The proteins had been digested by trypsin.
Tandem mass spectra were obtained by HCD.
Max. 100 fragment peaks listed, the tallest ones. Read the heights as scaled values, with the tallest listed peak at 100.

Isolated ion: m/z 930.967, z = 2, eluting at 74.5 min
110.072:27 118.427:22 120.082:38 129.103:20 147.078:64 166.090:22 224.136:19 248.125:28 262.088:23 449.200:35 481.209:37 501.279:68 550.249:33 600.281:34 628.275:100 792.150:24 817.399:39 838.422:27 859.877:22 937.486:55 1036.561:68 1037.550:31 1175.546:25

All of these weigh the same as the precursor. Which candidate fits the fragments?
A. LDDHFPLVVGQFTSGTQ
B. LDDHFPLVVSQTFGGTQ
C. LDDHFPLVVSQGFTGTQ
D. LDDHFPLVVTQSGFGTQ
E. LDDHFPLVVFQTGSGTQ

E; LDDHFPLVVFQTGSGTQ. Matching b and y ions: 7 for A, 7 for B, 7 for C, 7 for D and 9 for E.

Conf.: 99%
Fragment ions:
* 147.078 = y1
* 248.125 = y2
* 449.200 = y5
* 550.249 = y6
* 481.209 = b4
* 628.275 = b5
* 838.422 = b7
* 937.486 = b8
* 1036.561 = b9
* 600.281 = a5
* 110.072 = immonium H
* 120.082 = immonium F